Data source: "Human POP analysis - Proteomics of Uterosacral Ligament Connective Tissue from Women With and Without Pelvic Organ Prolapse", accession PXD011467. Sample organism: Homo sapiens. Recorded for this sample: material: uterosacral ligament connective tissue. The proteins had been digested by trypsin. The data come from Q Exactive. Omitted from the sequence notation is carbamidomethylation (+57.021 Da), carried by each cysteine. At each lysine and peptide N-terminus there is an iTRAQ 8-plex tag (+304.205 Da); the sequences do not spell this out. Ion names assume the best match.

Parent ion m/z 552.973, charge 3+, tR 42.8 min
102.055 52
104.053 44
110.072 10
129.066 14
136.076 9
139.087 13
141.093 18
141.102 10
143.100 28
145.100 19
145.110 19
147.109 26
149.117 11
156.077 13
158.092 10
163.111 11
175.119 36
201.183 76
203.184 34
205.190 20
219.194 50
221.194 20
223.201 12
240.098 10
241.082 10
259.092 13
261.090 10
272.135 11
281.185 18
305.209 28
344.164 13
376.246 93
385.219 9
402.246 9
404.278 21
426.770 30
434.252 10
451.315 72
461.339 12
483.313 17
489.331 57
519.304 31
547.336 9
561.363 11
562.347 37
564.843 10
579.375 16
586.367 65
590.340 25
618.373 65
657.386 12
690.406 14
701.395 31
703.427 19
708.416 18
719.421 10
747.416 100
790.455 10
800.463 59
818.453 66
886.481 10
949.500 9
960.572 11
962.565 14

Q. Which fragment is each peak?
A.
451.315 → y1 +K
579.375 → y2 +Q
708.416 → y3 +E
376.246 → b1 +A
489.331 → b2 +L
618.373 → b3 +E
747.416 → b4 +E
818.453 → b5 +A
949.500 → b6 +M
561.363 → y2-H2O
562.347 → y2-NH3
690.406 → y3-H2O
461.339 → a2
719.421 → a4
790.455 → a5
102.055 → imm(E)
104.053 → imm(M)
305.209 → whole tag

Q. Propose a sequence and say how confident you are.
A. ALEEAMEQK
Conf.: 99%
Probable second peptide in the scan: VDAILNR (2+, m/z 552.84): y1 175.119, y3 402.246, b2 519.304, y5 586.367, b3 590.340, y6 701.395, b4 703.427